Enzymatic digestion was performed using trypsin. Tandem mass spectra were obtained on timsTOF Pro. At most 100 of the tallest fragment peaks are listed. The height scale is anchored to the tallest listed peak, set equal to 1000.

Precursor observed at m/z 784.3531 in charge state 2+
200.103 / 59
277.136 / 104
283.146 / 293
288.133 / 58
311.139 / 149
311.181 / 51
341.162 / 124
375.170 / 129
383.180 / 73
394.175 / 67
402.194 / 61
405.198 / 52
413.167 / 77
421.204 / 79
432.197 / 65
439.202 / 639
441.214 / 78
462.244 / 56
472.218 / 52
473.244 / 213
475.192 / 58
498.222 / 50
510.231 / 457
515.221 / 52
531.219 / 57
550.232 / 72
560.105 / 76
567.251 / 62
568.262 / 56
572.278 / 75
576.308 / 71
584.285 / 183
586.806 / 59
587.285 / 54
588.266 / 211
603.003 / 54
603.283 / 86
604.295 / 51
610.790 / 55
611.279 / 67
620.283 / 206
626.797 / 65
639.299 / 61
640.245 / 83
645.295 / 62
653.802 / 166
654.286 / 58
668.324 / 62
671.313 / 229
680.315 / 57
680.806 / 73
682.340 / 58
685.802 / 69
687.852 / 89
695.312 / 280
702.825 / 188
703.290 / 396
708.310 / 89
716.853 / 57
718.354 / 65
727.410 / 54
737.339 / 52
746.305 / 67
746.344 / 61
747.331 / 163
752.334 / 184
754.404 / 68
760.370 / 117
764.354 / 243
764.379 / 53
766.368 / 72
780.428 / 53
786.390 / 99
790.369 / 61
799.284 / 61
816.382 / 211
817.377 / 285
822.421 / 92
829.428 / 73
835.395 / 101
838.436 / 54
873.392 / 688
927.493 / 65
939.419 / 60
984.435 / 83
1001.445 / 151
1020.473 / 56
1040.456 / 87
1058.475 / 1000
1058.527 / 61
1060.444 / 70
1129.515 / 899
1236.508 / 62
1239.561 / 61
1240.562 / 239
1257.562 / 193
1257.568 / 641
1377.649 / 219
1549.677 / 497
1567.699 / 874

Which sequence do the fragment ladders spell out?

Precursor (2+) at m/z 784.3531: neutral mass 1566.692 Da.

y ladder (C-terminus first), start = water + proton (19.018):
y 473.244: +454.226 = a gap, left open
y 588.266: +115.022 = D
y 703.290: +115.024 = D
y 816.382: +113.092 = L/I
y 873.392: +57.010 = G
y 1001.445: +128.053 = Q
y 1058.475: +57.030 = G
y 1129.515: +71.040 = A
y 1257.568: +128.053 = Q
Last y -> MH+ (whole peptide): 310.13 = a gap (could be F + Y, in either order)

The b series is read from the N-terminus and starts from a proton (1.007):
b2 311.139: +310.132 = a gap (could be F + Y, in either order)
b3 439.202: +128.063 = Q
b4 510.231: +71.029 = A
b5 567.251: +57.020 = G
b6 695.312: +128.061 = Q
b7 752.334: +57.022 = G

Sequence with mass gaps: {310.132}QAGQGLDD{454.226}. Read L as L or I.

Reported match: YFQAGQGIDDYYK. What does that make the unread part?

YF weighs 310.132, for the gap of 310.132.
YYK weighs 454.222, for the gap of 454.226.
Its calculated mass is 1566.699 Da, and the precursor gives 1566.692.

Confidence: 99%
Fragment matches: 1058.475 y(9); 1129.515 y(10); 1567.699 precursor; 873.392 y(7); 1257.568 y(11); 439.202 b(3); 510.231 b(4); 703.290 y(5); 283.146 a(2); 695.312 b(6); 1240.562 y(11)-NH3; 473.244 y(3); 588.266 y(4); 816.382 y(6); 620.283 y(11)-H2O++; 702.825 y(12)++; 752.334 b(7); 1001.445 y(8); 311.139 b(2); 1040.456 y(9)-H2O; 984.435 y(8)-NH3; 550.232 b(5)-NH3; 567.251 b(5); 1239.561 y(11)-H2O; 200.103 internal QA